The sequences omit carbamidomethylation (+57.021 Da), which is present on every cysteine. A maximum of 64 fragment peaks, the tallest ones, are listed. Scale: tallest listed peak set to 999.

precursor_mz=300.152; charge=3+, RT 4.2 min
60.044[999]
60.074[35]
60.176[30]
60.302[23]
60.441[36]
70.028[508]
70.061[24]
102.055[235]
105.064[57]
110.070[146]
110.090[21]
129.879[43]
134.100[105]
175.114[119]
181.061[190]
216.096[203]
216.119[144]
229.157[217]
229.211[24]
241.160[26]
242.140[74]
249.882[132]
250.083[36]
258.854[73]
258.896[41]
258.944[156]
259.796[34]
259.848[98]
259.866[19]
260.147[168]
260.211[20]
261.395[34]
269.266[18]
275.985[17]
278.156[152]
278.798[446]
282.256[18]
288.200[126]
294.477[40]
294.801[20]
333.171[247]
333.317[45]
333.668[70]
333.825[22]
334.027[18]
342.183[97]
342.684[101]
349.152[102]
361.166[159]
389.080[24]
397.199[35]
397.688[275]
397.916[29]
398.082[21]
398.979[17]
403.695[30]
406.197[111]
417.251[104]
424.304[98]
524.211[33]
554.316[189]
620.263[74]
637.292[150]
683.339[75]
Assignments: {"y1": 175.114, "y2": 288.200, "y3": 417.251, "y5": 683.339, "y6++": 406.197, "b2": 216.096, "y5-H2O++": 333.171, "y5-NH3++": 333.668, "y6-H2O++": 397.199, "y6-NH3++": 397.688, "a1": 60.044, "p-NH3+++": 294.477, "imm E": 102.055, "imm H": 110.070}
Interpretation: SQEHEIR
Conf.: 0.65
Close rivals: nothing close
Observed mass: 897.434 Da

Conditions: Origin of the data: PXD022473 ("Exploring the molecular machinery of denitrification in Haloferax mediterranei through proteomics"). Species: Haloferax mediterranei ATCC 33500. Sample conditions: strain: R-4 (ATCC 33500); material: membrane fraction (detergent micelles); genotype: wild type; treatment: anaerobic with 50 mM nitrate (denitrifying); time: 6 days anaerobic incubation; medium: 20% salt water with 0.5% yeast extract; extract: Triton X-100 solubilised membrane proteins; method: reversed-phase peptide LC, positive ESI QTOF, Auto MS/MS. Protein digestion was performed with trypsin. Fragmentation type: CID.